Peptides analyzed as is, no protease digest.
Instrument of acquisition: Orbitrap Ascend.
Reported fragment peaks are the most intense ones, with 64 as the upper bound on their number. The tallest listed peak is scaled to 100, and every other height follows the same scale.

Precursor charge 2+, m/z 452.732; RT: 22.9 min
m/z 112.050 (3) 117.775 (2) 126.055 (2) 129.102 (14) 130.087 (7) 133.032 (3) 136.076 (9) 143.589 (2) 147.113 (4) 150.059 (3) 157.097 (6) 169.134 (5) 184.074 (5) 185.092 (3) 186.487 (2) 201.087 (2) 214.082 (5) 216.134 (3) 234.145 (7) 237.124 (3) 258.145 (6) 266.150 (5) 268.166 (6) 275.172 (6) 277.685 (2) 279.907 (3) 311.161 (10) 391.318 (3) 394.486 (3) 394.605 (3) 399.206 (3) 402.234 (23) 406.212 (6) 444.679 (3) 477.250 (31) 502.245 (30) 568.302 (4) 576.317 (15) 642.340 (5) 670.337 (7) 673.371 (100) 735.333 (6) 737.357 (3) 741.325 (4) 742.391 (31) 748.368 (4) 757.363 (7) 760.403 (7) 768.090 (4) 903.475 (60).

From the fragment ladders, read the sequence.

The 2+ precursor at m/z 452.732 corresponds to a neutral mass of 903.449 Da.

y series from the C-terminal end, starting value H2O + H+ (19.018):
y1 147.113: +128.095 = K
y2 275.172: +128.059 = Q
y3 406.212: +131.040 = M
y4 477.250: +71.038 = A
y5 576.317: +99.067 = V
y6 673.371: +97.054 = P
y7 760.403: +87.032 = S
Delta mass, final y ion to intact peptide (MH+): 144.05 = a gap that may be G + S (this step gives no order)

These singly charged ions give only part of the sequence: [144.05 Da]SPVAMQK.

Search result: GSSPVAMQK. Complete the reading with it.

- GS: calculated 144.053, observed 144.05
The peptide's calculated mass is 903.448 Da.

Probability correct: 99%
Matched peaks:
| m/z | ion |
|---|---|
| 147.113 | y1 +K |
| 275.172 | y2 +Q |
| 406.212 | y3 +M |
| 477.250 | y4 +A |
| 576.317 | y5 +V |
| 673.371 | y6 +P |
| 760.403 | y7 +S |
| 129.102 | y1-H2O |
| 130.087 | y1-NH3 |
| 258.145 | y2-NH3 |
| 742.391 | y7-H2O |
| 214.082 | b3-H2O |
| 741.325 | b8-NH3 |
| 157.097 | int. SP-CO |
| 185.092 | int. SP |
| 268.166 | int. PVA |
| 399.206 | int. PVAM |